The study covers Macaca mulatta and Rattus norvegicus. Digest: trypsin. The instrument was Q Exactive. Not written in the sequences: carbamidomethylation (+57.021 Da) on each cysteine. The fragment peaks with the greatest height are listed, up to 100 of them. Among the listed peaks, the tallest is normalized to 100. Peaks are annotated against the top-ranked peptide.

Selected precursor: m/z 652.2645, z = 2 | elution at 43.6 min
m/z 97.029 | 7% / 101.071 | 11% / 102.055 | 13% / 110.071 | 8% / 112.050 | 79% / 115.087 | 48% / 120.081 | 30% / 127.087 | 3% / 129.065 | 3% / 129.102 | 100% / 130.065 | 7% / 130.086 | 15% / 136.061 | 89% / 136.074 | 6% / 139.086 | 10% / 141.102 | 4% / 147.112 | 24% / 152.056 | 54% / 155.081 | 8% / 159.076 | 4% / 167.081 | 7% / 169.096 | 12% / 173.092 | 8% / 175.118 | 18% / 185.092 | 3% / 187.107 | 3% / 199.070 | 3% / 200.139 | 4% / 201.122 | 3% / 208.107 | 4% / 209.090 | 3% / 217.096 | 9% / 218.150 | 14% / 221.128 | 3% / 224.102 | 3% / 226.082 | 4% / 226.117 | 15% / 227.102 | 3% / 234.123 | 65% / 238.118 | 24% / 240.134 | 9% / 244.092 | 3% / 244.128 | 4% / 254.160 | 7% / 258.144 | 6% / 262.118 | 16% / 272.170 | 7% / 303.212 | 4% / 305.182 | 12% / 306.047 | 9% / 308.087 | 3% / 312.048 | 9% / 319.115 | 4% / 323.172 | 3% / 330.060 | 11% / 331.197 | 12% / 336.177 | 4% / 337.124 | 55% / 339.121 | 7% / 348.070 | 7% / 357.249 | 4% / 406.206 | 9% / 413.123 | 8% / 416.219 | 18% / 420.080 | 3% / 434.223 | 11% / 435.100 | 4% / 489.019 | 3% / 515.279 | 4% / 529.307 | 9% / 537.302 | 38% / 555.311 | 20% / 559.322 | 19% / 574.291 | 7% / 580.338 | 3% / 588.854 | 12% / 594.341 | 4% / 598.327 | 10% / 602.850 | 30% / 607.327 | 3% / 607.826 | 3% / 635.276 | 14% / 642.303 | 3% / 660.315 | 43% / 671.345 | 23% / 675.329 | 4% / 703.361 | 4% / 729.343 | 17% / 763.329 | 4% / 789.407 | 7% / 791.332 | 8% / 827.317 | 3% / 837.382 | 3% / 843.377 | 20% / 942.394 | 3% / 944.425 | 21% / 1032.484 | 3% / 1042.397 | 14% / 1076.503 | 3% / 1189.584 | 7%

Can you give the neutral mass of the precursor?
1302.514 Da, the result of (m/z minus 1.00728) times 2.

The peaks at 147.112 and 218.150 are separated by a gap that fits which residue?
That is a gap of 71.038, so it matches alanine (A) (residue mass 71.037).

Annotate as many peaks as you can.
147.112: y1 +K
218.150: y2 +A
305.182: y3 +S
434.223: y4 +E
660.315: y6 +PE
827.317: y7 +S(ph)
1042.397: y9 +TN
262.118: b2 +NF
129.102: y1-H2O
130.086: y1-NH3
200.139: y2-H2O
201.122: y2-NH3
642.303: y6-H2O
729.343: y7-H3PO4
843.377: y8-H3PO4
944.425: y9-H3PO4
234.123: a2
102.055: immonium E
120.081: immonium F

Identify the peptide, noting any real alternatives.
* NFTNS(ph)PEESAK (99%)

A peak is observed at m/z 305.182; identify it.
The peak at m/z 305.182 belongs to y3, i.e. the last 3 residues (SAK), charge 1+.

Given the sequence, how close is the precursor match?
A theoretical m/z of 652.2637 puts the error at +1.2 ppm.